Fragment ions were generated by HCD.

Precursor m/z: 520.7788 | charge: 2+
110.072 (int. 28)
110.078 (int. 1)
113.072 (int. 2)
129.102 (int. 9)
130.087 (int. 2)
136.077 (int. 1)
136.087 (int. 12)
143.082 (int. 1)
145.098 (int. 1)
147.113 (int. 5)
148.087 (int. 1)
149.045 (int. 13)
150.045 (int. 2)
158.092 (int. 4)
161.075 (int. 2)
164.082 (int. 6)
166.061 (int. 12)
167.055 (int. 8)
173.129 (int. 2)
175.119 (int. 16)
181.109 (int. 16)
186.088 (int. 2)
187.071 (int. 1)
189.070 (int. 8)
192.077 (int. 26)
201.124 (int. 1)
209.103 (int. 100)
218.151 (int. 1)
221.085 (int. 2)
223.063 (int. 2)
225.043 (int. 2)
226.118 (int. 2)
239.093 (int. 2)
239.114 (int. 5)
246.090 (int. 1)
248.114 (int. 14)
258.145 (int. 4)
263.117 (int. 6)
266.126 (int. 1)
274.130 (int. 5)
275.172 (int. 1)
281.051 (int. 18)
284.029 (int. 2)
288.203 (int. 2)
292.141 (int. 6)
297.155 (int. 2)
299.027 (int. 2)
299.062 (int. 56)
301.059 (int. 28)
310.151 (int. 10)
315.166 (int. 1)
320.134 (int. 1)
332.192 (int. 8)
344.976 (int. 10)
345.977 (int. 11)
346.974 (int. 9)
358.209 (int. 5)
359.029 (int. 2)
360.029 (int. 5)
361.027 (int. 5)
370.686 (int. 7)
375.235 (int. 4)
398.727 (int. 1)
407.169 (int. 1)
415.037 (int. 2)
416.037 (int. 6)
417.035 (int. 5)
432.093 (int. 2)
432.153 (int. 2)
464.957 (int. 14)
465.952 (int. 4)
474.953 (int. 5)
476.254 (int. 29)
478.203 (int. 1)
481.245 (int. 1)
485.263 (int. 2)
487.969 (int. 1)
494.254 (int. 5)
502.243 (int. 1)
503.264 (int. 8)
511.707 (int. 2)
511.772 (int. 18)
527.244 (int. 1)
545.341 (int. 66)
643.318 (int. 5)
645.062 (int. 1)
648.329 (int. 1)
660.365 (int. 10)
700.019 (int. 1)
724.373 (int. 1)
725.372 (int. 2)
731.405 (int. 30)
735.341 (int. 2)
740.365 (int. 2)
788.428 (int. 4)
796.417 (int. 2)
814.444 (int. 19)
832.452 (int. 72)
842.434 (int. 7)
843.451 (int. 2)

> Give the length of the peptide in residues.
Length: 10 residues.

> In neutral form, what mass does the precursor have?
The expression (m/z − 1.00728) × 2 evaluates to 1039.543 Da.

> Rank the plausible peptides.
AHTADGISIR (very strong)

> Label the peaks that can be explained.
175.119: y(1), 288.203: y(2), 375.235: y(3), 545.341: y(5), 660.365: y(6), 731.405: y(7), 832.452: y(8), 485.263: y(9)++, 209.103: b(2), 310.151: b(3), 158.092: y(1)-NH3, 358.209: y(3)-NH3, 814.444: y(8)-H2O, 476.254: y(9)-H2O++, 292.141: b(3)-H2O, 478.203: b(5)-H2O, 735.341: b(8)-H2O, 181.109: a(2), 511.772: precursor-H2O++, 173.129: int. IS-CO, 187.071: int. AD, 201.124: int. IS, 239.114: int. HT, 258.145: int. GIS, 110.072: imm. H